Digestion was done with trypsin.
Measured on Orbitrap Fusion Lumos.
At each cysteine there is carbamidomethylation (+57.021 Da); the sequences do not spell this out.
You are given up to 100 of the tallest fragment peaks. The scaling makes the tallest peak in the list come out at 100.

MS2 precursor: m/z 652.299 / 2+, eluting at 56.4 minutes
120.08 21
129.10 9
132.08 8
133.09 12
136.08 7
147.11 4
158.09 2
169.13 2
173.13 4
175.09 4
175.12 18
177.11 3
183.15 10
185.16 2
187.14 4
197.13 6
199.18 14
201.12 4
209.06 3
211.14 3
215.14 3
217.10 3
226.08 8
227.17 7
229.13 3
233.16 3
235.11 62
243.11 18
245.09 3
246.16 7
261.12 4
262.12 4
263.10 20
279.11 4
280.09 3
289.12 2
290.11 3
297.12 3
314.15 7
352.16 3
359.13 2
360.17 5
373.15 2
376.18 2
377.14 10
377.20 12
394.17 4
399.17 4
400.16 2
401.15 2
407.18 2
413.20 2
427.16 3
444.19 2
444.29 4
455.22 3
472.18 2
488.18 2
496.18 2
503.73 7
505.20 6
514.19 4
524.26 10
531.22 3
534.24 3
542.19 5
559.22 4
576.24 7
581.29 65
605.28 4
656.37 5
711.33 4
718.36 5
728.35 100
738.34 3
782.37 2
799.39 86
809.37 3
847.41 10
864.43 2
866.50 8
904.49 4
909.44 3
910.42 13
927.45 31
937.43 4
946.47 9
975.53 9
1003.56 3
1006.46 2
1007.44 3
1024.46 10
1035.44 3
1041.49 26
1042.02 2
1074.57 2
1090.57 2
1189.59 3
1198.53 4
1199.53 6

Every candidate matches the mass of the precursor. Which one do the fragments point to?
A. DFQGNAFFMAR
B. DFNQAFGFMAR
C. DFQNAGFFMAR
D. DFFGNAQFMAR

Option: B; peptide: DFNQAFGFMAR. b and y ions matched: 6 for A, 13 for B, 10 for C and 6 for D.

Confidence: 0.99
Peak labels: 175.12 y1, 246.16 y2, 377.20 y3, 524.26 y4, 581.29 y5, 728.35 y6, 799.39 y7, 927.45 y8, 1041.49 y9, 263.10 b2, 377.14 b3, 505.20 b4, 576.24 b5, 158.09 y1-NH3, 229.13 y2-NH3, 360.17 y3-NH3, 711.33 y6-NH3, 782.37 y7-NH3, 910.42 y8-NH3, 1024.46 y9-NH3, 245.09 b2-H2O, 359.13 b3-H2O, 488.18 b4-NH3, 559.22 b5-NH3, 235.11 a2, 243.11 internal NQ, 262.12 internal FN, 314.15 internal NQA, 352.16 internal FGF, 120.08 imm(F)